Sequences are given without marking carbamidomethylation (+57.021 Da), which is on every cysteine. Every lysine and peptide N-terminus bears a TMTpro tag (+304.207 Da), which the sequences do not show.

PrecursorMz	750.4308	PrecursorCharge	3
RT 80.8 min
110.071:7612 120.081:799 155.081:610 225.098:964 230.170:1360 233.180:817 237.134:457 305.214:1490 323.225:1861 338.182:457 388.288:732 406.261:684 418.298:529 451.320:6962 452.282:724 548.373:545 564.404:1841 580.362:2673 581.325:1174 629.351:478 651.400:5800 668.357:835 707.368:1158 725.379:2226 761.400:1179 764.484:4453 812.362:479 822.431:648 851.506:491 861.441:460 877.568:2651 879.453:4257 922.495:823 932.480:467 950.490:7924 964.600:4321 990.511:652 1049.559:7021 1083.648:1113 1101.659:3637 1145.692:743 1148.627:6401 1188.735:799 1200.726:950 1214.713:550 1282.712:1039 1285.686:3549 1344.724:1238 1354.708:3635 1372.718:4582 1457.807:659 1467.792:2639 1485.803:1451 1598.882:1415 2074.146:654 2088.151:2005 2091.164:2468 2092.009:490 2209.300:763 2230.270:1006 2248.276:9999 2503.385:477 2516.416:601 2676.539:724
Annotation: 451.320 is y1; 580.362 is y2; 651.400 is y3; 764.484 is y4; 877.568 is y5; 964.600 is y6; 1101.659 is y7; 1200.726 is y8; 452.282 is b1; 581.325 is b2; 668.357 is b3; 725.379 is b4; 822.431 is b5; 879.453 is b6; 950.490 is b7; 1049.559 is b8; 1148.627 is b9; 1285.686 is b10; 1372.718 is b11; 1485.803 is b12; 1598.882 is b13; 1083.648 is y7-18; 707.368 is b4-18; 861.441 is b6-18; 932.480 is b7-18; 1354.708 is b11-18; 1467.792 is b12-18; 922.495 is a7; 1344.724 is a11; 1457.807 is a12; 155.081 is internal GP; 225.098 is internal HS; 237.134 is internal VH; 338.182 is internal HSL; 110.071 is imm. H; 120.081 is imm. F; 305.214 is tag ion
Call: FESGPGAVVHSLLAEK - 0.99
Molecular formula: C90[13C]14H167N21[15N]4O29; Mass error: -0.3 ppm; Cleavages seen: 15 of 15; Protein: Similar to CG31653-PA, isoform CRA_a (Bltp3b, A6IFS5); Species: Rattus norvegicus; Precursor neutral mass: 2248.271 Da; Order taken from the database: none

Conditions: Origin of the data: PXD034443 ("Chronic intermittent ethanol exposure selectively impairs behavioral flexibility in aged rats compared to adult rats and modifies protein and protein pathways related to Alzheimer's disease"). Species: Rattus norvegicus. Sample conditions: material: hippocampus; time: aged (70 weeks old at start); tmt mix: ethanol gavage and water gavage rats; fraction: 11. Proteolytic enzyme: trypsin. MS instrument: Q Exactive HF.